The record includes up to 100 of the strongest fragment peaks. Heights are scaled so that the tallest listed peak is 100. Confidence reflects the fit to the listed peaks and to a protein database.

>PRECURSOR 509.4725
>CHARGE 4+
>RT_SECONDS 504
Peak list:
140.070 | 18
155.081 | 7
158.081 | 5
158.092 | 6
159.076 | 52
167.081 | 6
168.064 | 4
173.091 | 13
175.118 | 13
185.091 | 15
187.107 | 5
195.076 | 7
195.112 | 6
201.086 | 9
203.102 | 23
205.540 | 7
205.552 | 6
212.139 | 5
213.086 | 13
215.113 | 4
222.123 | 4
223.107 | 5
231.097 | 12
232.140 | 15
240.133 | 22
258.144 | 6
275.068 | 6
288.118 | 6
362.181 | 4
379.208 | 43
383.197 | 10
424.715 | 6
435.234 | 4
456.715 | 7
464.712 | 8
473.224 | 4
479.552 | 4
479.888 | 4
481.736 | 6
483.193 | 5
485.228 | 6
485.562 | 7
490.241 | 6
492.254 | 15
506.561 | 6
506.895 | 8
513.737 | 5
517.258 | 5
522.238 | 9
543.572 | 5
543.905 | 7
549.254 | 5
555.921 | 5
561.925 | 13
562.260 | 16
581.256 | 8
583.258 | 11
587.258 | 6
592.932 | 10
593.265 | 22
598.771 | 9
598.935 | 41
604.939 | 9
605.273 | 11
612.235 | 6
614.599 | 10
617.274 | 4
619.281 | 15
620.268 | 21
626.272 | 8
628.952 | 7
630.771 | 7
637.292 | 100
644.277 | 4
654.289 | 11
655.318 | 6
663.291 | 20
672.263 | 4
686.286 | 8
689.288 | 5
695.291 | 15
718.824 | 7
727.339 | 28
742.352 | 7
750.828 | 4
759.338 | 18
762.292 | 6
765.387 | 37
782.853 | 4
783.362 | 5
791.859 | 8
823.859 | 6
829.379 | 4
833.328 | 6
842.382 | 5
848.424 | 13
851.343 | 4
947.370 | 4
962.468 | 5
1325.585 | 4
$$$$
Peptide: SAETEKEM(diox)ANM(ox)KEEFGR (high)
Mods: dioxidation on M8 and oxidation on M11
Monoisotopic mass: 2033.8670 Da
Bond coverage: 14 of 16
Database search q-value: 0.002
Protein match: Myosin-6 (Myh6, Q02566)
Species: Mus musculus
Residues whose order the peaks leave open: S1-A2
Matched peaks:
mz,ion
175.118,y1
232.140,y2
379.208,y3
637.292,y5
765.387,y6
383.197,y6 2+
456.715,y7 2+
513.737,y8 2+
549.254,y9 2+
630.771,y10 2+
695.291,y11 2+
759.338,y12 2+
506.561,y12 3+
823.859,y13 2+
583.258,y14 3+
626.272,y15 3+
159.076,b2
288.118,b3
158.092,y1-NH3
215.113,y2-NH3
362.181,y3-NH3
490.241,y4-H2O
619.281,y5-H2O
620.268,y5-NH3
848.424,y7-CH4SO
424.715,y7-CH4SO 2+
962.468,y8-CH4SO
481.736,y8-CH4SO 2+
517.258,y9-CH4SO 2+
598.771,y10-CH4SO 2+
663.291,y11-CH4SO 2+
686.286,y11-H2O 2+
727.339,y12-CH4SO 2+
750.828,y12-NH3 2+
791.859,y13-CH4SO 2+
173.091,internal-AE-CO
201.086,internal-AE
203.102,internal-ET-CO
213.086,internal-ET-H2O
231.097,internal-ET
240.133,internal-EK-H2O
258.144,internal-EK
506.895,y12 3+ isotope

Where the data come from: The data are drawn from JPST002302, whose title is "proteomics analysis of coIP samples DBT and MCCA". Species sampled: Mus musculus. The sample: genotype: wild type; treatment: anti-MCCA antibody pull-down. Proteins were subjected to digestion with trypsin. Fragmentation: HCD; instrument: Q Exactive.